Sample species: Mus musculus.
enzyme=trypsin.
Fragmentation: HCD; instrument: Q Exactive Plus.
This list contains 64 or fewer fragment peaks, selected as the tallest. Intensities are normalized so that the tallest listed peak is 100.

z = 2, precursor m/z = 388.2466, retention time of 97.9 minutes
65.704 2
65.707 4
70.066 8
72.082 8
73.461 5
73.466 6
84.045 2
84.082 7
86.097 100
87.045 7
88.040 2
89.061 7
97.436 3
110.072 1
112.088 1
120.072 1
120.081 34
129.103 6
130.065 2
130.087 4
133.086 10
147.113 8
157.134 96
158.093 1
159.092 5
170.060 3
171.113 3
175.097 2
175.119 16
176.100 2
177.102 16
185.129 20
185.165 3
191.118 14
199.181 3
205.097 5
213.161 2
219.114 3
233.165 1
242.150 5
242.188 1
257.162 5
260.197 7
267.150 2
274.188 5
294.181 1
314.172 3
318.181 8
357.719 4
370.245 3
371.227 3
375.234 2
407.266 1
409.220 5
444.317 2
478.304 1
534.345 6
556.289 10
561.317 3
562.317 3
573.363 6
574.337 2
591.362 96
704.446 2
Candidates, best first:
* ALGFLVR: almost certain
Formula: C37H62N10O8 | Monoisotopic mass: 774.4752 Da | Share of listed intensity explained: 72% | Protein: Ral GTPase-activating protein subunit beta (Ralgapb, Q8BQZ4) | Neutral mass: 774.479 Da | Order not fixed by the main ion series: F4-L5
Peak annotations: 72.08 = imm(V); 86.10 = imm(L/I); 112.09 = imm(R-NH3); 120.08 = imm(F); 157.13 = a2; 158.09 = y1-NH3; 171.11 = int LG; 175.12 = y1; 177.10 = int GF-CO; 185.13 = b2; 185.17 = int LV-CO; 205.10 = int GF; 213.16 = int LV; 242.15 = b3; 257.16 = y2-NH3; 274.19 = y2; 318.18 = int LGF; 370.25 = y3-NH3; 534.35 = y4; 574.34 = y5-NH3; 591.36 = y5; 704.45 = y6